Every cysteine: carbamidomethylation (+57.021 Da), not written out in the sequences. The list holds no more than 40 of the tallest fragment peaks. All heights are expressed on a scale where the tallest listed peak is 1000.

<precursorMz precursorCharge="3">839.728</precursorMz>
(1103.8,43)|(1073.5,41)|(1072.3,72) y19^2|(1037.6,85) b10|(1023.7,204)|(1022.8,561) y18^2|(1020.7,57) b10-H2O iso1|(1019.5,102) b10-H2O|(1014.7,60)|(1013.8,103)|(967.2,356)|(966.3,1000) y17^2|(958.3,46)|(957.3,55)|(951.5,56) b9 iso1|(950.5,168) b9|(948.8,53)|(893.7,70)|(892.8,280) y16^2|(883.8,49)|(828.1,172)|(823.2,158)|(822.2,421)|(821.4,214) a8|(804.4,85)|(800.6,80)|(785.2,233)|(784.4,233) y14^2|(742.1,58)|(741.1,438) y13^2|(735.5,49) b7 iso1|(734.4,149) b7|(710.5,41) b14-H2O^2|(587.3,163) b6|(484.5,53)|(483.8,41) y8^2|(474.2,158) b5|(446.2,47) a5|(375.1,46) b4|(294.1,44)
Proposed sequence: (+27.99)-SSGDVLFDTSPDTSNPDTFLVFK (very low)

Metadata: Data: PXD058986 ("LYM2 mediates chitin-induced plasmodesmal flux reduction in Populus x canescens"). The sample analysed here came from Populus tremula x Populus alba. The study asks whether poplar LYM2 paralogs and PcLYM2-2 splice variants are made as proteins and bind chitin. Leaf protein extracts of soil-grown grey poplar were enriched on chitin magnetic beads, and the pull-downs were separated by SDS-PAGE, digested in-gel and analysed by LC-MS/MS; there is no control group. Sample conditions: strain: INRA 717-1B4; material: leaf; extract: chitin bead affinity pull-down, SDS-PAGE gel slice in-gel tryptic digest. Proteins were subjected to digestion with trypsin. Instrument: LTQ Orbitrap Velos. Expect fragment mass errors of up to 0.5 m/z.